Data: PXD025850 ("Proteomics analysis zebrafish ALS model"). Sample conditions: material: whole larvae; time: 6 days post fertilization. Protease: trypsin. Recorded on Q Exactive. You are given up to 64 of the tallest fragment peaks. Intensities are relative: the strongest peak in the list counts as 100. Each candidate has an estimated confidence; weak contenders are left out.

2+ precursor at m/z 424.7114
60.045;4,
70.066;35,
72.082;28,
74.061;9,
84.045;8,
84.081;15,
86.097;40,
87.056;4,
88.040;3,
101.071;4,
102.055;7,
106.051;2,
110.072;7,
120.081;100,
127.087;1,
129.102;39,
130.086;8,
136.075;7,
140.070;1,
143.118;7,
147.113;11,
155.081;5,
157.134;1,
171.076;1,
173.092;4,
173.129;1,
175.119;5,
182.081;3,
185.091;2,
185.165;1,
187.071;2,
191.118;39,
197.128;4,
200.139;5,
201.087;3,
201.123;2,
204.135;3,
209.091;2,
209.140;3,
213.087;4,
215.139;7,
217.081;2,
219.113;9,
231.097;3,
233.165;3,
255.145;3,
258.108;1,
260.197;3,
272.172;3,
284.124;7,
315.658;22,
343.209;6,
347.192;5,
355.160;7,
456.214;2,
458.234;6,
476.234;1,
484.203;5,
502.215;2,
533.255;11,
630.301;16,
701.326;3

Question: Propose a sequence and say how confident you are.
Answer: FAPGEAEK
P(correct): 98%

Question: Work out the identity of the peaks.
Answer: 70.066: Imm-P, 84.045: Imm-E-18, 84.081: Imm-K-17, 102.055: Imm-E, 120.081: Imm-F, 127.087: internal PG-28, 129.102: y1-18, 130.086: y1-17, 147.113: y1, 155.081: internal PG, 173.092: internal EA-28, 187.071: internal GE, 191.118: a2, 201.087: internal EA, 219.113: b2, 258.108: internal GEA, 284.124: internal PGE, 315.658: y6(2+), 347.192: y3, 355.160: internal APGE, 476.234: y4, 484.203: internal PGEAE, 533.255: y5

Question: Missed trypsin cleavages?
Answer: No missed cleavages.

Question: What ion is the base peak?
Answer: The m/z 120.081 peak is Imm-F, meaning the immonium ion of phenylalanine.

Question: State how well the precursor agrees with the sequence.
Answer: m/z (calc) = 424.7111; error = +0.8 ppm.

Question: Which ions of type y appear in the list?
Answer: y1, y3, y4, y5 and y6.